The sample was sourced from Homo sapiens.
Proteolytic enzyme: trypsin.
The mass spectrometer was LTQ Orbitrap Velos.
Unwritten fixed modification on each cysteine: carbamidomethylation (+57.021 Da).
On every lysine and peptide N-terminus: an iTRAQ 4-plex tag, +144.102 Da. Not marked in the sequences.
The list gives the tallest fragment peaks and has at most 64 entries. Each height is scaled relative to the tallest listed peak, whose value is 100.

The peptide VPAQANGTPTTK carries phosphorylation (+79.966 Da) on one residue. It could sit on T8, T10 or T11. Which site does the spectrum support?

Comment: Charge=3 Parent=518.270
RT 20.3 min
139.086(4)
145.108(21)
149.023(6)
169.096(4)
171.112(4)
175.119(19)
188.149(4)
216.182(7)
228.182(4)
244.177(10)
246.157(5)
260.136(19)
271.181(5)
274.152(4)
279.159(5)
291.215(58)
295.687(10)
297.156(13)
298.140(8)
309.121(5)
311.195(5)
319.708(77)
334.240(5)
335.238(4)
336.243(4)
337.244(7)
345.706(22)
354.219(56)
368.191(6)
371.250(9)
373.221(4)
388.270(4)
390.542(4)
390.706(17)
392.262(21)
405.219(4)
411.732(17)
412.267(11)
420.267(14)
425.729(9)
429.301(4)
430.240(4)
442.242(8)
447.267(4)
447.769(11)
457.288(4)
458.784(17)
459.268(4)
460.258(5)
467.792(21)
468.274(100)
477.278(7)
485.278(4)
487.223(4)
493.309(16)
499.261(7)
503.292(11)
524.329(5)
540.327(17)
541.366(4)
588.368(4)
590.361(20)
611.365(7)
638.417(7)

T8 is the site: VPAQANGT(+79.97)PTTK. Localization to T8 is in line with y(4)^2 at 295.687, y(3) at 493.309 and y(4) at 590.361; localization to T10 is not. Putting the modification on T8 matches y(2) at 392.262, y(3) at 493.309 and y(4) at 590.361; putting it on T11 does not.

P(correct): 0.99
Matched peaks: 145.108 intact tag; 216.182 a(1); 244.177 b(1); 291.215 y(1); 295.687 y(4)^2; 297.156 int(PAQ); 368.191 int(PAQA); 392.262 y(2); 412.267 b(3); 493.309 y(3); 540.327 b(4); 590.361 y(4); 611.365 b(5)